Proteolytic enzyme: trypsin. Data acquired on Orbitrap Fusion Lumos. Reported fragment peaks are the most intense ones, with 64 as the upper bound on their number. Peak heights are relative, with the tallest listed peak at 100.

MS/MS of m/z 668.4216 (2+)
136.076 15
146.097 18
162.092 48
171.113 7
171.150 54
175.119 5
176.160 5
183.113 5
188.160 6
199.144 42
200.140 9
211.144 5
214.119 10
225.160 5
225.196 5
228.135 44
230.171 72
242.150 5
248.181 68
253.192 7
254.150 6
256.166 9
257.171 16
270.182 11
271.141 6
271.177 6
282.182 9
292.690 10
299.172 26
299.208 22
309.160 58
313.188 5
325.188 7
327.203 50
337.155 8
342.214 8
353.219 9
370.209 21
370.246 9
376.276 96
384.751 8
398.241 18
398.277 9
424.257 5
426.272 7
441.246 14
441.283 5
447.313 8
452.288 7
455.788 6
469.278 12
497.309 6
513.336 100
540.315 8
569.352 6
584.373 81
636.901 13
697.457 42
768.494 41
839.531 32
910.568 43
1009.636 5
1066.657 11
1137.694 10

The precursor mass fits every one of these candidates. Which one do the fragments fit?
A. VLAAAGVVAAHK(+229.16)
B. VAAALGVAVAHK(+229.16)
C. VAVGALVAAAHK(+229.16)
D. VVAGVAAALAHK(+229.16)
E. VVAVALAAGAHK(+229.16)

D, VVAGVAAALAHK(+229.16).

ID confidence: 99%
Fragment ions: 513.336 [y2]; 376.276 [y1]; 584.373 [y3]; 230.171 [cleaved tag]; 171.150 [a2]; 327.203 [b4]; 228.135 [internal VAG]; 910.568 [y7]; 199.144 [b2]; 697.457 [y4]; 768.494 [y5]; 839.531 [y6]; 299.172 [internal AGVA]; 299.208 [a4]; 1066.657 [y9]; 270.182 [b3]; 214.119 [internal AAA]; 1137.694 [y10]; 398.277 [a5]; 256.166 [internal AAL]; 171.113 [internal VA]; 426.272 [b5]; 455.788 [y7++]; 569.352 [y10++]; 497.309 [b6]; 313.188 [internal VAAA]; 1009.636 [y8]; 242.150 [internal VAA]